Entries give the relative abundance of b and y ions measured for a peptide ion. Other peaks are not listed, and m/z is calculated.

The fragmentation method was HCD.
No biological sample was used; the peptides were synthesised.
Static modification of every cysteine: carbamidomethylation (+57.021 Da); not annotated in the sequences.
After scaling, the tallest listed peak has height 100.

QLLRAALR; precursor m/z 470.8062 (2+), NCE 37
175.119	100 [y1+]
242.150	21 [b2+]
288.203	9 [y2+]
293.693	3 [y5++]
350.235	6 [y6++]
355.234	6 [b3+]
359.240	21 [y3+]
383.750	2 [b7++]
406.777	7 [y7++]
430.277	62 [y4+]
511.335	8 [b4+]
582.372	5 [b5+]
586.378	2 [y5+]
653.409	23 [b6+]
699.462	4 [y6+]
766.493	28 [b7+]

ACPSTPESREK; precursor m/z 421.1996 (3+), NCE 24
232.075	19 [b2+]
373.196	4 [y6++]
423.719	6 [y7++]
467.235	3 [y8++]
515.762	100 [y9++]
519.289	3 [y4+]
745.384	20 [y6+]
846.432	8 [y7+]
933.464	7 [y8+]

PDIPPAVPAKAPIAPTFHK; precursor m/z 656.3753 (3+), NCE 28
147.113	5 [y1+]
213.087	54 [b2+]
284.172	3 [y2+]
326.171	24 [b3+]
423.224	5 [b4+]
455.761	10 [y8++]
491.279	4 [y9++]
529.306	3 [b11++]
555.327	2 [y10++]
591.314	3 [b6+]
629.341	9 [y5+]
639.372	8 [y12++]
690.382	12 [b7+]
700.378	6 [y6+]
724.425	2 [y14++]
772.951	18 [y15++]
813.462	4 [y7+]
821.477	100 [y16++]
878.019	8 [y17++]
910.515	21 [y8+]
935.533	5 [y18++]
981.552	6 [y9+]
1277.736	7 [y12+]

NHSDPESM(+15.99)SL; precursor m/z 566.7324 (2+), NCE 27
132.102	24 [y1+]
219.134	100 [y2+]
252.109	33 [b2+]
339.141	6 [b3+]
340.635	7 [b6++]
366.169	12 [y3+]
384.151	10 [b7++]
453.201	9 [y4+]
454.168	68 [b4+]
457.669	10 [b8++]
501.185	18 [b9++]
551.221	6 [b5+]
679.297	14 [y6+]
680.263	90 [b6+]
767.295	45 [b7+]
914.331	84 [b8+]
1001.363	30 [b9+]

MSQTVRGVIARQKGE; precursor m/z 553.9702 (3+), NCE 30
148.060	23 [y1+]
205.082	7 [y2+]
219.080	9 [b2+]
401.233	2 [y7++]
557.328	2 [y10++]
606.862	5 [y11++]
657.386	23 [y12++]
688.374	5 [y6+]
721.415	41 [y13++]
728.414	11 [b13++]
756.925	11 [b14++]
764.931	100 [y14++]
801.458	5 [y7+]
859.445	2 [b8+]